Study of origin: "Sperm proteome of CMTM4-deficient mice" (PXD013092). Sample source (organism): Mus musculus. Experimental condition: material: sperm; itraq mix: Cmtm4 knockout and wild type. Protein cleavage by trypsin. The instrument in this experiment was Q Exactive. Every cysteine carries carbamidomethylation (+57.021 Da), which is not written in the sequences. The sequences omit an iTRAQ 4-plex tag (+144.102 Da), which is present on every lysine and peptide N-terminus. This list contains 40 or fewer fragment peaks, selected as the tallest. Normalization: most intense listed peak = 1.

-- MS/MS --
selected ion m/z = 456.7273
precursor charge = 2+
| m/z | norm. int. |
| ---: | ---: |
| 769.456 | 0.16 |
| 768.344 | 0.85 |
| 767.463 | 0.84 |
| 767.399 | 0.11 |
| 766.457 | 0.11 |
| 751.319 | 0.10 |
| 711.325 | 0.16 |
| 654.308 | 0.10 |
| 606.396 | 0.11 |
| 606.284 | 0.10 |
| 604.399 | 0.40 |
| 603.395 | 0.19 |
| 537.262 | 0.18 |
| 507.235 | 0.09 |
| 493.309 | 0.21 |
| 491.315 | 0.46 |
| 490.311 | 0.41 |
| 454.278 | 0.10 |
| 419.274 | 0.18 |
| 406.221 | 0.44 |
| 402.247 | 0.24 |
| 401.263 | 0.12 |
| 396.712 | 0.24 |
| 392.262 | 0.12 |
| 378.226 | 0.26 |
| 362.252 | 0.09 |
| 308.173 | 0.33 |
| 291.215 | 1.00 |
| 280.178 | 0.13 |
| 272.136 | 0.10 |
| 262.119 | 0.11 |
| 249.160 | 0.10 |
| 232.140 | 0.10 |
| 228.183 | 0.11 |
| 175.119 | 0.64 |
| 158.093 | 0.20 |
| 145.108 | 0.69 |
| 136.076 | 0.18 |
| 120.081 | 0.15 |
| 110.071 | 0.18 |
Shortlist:
* GGFMSNR | very high
Elemental formula: C35[13C]3H61N12[15N]O11S; Precursor mass error: -0.5 ppm; Intensity explained: 30%; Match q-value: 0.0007; From protein: N-terminal kinase-like protein (Scyl1, Q9EQC5); Location: 265-271; Taxon: Mus musculus; Measured neutral mass: 911.440 Da; Termini: one end was not made by the enzyme; Order not shown by the fragments: S5-N6
Identified fragments: {"175.119": "y1", "507.235": "y4", "654.308": "y5", "711.325": "y6", "406.221": "b3", "537.262": "b4", "158.093": "y1-NH3", "272.136": "y2-NH3", "606.284": "b5-H2O", "378.226": "a3", "120.081": "F immonium", "145.108": "cleaved tag"}